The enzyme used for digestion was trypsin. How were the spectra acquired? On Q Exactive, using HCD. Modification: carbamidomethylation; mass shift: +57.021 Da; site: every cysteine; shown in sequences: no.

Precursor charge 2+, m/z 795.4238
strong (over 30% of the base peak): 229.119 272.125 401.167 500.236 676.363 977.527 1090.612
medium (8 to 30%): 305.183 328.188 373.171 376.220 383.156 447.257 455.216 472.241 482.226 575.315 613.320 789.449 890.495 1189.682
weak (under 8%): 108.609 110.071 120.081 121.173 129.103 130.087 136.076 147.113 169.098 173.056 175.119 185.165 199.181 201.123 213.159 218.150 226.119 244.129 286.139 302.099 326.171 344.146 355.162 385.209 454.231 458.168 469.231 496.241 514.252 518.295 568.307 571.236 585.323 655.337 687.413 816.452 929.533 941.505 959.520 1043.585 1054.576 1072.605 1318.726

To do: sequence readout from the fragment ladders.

Taking the precursor at m/z 795.4238 with its charge of 2+, we get a neutral mass of 1588.833 Da.

y ladder as read from the C-terminus, with water plus a proton (19.018) as the base:
y1 147.113: +128.095 = K
y2 218.150: +71.037 = A
y3 305.183: +87.033 = S
y4 376.220: +71.037 = A
y5 447.257: +71.037 = A
y6 518.295: +71.038 = A
y7 575.315: +57.020 = G
y8 676.363: +101.048 = T
y9 789.449: +113.086 = L/I
y10 890.495: +101.046 = T
y11 977.527: +87.032 = S
y12 1090.612: +113.085 = L/I
y13 1189.682: +99.070 = V
y14 1318.726: +129.044 = E
How far from the last y ion to MH+? 271.11 = a mass that would fit D + R

b ladder, read from the N-terminal end, beginning with a proton (1.007):
b2 173.056: +172.049 = a mass that would fit D + G
b3 272.125: +99.069 = V
b4 401.167: +129.042 = E
b5 500.236: +99.069 = V
b6 613.320: +113.084 = L/I

The steps fix <gap 172.049>VEVLSTLTGAAASAK, where a mass stands for residues that they leave open. I and L are not distinguished.

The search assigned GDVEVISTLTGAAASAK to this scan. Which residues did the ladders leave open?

- GD: calculated 172.048, observed 172.049
The peptide's calculated mass is 1588.831 Da.

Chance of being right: 0.99
Annotation: 147.113 is y1; 218.150 is y2; 305.183 is y3; 376.220 is y4; 447.257 is y5; 518.295 is y6; 575.315 is y7; 676.363 is y8; 789.449 is y9; 890.495 is y10; 977.527 is y11; 1090.612 is y12; 1189.682 is y13; 1318.726 is y14; 173.056 is b2; 272.125 is b3; 401.167 is b4; 500.236 is b5; 613.320 is b6; 129.103 is y1-18; 130.087 is y1-17; 201.123 is y2-17; 959.520 is y11-18; 1072.605 is y12-18; 383.156 is b4-18; 482.226 is b5-18; 244.129 is a3; 373.171 is a4; 472.241 is a5; 585.323 is a6; 185.165 is internal-VI-28; 213.159 is internal-VI; 229.119 is internal-VE; 328.188 is internal-VEV; 344.146 is internal-DVE